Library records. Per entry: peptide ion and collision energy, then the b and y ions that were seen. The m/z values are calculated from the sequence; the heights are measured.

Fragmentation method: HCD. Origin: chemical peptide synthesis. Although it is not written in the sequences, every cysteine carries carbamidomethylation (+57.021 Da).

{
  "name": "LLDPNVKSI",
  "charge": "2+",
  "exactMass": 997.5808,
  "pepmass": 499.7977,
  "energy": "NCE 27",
  "mass": [132.1019, 219.1339, 227.1754, 329.2001, 342.2024, 347.2289, 386.7136, 443.2556, 446.2973, 553.2980, 560.3402, 652.3665, 657.3930, 772.4199, 867.4935, 885.5040],
  "RelativeIntensity": [50, 70, 430, 170, 310, 190, 100, 10, 50, 10, 70, 50, 1000, 850, 30, 180],
  "ann": ["y_1", "y_2", "b_2", "y_6^2", "b_3", "y_3", "y_7^2", "y_8^2", "y_4", "b_5", "y_5", "b_6", "y_6", "y_7", "b_8", "y_8"]
}

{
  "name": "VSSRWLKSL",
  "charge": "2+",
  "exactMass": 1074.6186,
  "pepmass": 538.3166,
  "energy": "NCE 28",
  "mass": [132.1019, 187.1077, 219.1339, 347.2289, 429.2532, 430.2408, 445.2664, 472.7693, 488.7823, 616.3202, 729.4042, 857.4992, 889.5254, 944.5312, 976.5574],
  "RelativeIntensity": [230, 120, 620, 230, 290, 60, 100, 1000, 190, 70, 870, 960, 140, 100, 220],
  "ann": ["y_1", "b_2", "y_2", "y_3", "b_7^2", "b_4", "y_7^2", "b_8^2", "y_8^2", "b_5", "b_6", "b_7", "y_7", "b_8", "y_8"]
}

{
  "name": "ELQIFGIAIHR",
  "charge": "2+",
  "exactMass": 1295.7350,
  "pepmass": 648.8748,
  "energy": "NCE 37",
  "mass": [175.1190, 243.1339, 312.1779, 371.1925, 425.2619, 496.2990, 609.3831, 666.4045, 813.4730, 926.5571, 1054.6156],
  "RelativeIntensity": [580, 90, 120, 290, 40, 200, 40, 560, 1000, 490, 150],
  "ann": ["y_1", "b_2", "y_2", "b_3", "y_3", "y_4", "y_5", "y_6", "y_7", "y_8", "y_9"]
}

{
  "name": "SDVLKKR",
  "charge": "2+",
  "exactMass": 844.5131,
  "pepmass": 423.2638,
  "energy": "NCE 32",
  "mass": [175.1190, 203.0663, 272.7001, 302.1347, 303.2139, 322.2343, 379.7478, 415.2187, 431.3089, 544.3929, 643.4614, 671.4086, 758.4883],
  "RelativeIntensity": [460, 340, 130, 270, 250, 340, 190, 10, 710, 1000, 340, 20, 90],
  "ann": ["y_1", "b_2", "y_4^2", "b_3", "y_2", "y_5^2", "y_6^2", "b_4", "y_3", "y_4", "y_5", "b_6", "y_6"]
}